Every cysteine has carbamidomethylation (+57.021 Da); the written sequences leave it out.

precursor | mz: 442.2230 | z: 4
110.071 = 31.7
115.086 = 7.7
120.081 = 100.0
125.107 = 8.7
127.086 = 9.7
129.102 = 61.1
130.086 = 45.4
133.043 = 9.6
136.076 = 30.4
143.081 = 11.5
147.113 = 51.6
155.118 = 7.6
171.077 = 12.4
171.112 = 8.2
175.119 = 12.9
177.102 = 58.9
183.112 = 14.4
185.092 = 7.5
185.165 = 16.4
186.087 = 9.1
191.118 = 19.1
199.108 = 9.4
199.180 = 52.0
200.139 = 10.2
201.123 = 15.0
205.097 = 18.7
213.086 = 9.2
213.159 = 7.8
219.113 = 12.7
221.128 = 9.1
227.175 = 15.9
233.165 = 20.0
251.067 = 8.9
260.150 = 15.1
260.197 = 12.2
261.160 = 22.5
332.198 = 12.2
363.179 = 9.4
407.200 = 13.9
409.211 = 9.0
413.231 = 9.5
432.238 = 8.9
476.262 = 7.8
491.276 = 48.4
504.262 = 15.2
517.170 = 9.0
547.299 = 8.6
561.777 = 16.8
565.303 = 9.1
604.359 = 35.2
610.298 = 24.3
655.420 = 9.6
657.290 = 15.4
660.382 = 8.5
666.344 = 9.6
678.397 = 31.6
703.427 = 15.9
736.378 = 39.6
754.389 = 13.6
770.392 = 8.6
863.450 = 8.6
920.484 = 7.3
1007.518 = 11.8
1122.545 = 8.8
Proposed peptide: IFANTPDSGCVLGMRK, 99%
Modifications: only the fixed ones; Chemical formula: C75H124N22O23S2; Cleavages seen: 11 of 15; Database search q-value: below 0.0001; Neutral mass: 1764.863 Da
Annotated peaks: 147.113 -> y1; 491.276 -> y4; 604.359 -> y5; 703.427 -> y6; 863.450 -> y7; 432.238 -> y7²⁺; 920.484 -> y8; 1007.518 -> y9; 504.262 -> y9²⁺; 1122.545 -> y10; 561.777 -> y10²⁺; 610.298 -> y11²⁺; 407.200 -> y11³⁺; 261.160 -> b2; 332.198 -> b3; 129.102 -> y1-H2O; 130.086 -> y1-NH3; 233.165 -> a2; 517.170 -> internal PDSGC; 120.081 -> imm. F; 133.043 -> imm. C(cam)

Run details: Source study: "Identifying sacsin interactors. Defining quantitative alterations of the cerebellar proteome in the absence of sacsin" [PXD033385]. Species in the dataset: Homo sapiens and Mus musculus. The sample: strain: C57BL/6; material: cerebellum; genotype: Sacs knockout; extract: whole tissue lysate (8 M urea); method: Orbitrap Exploris 480. Digested with trypsin. Fragmentation: HCD.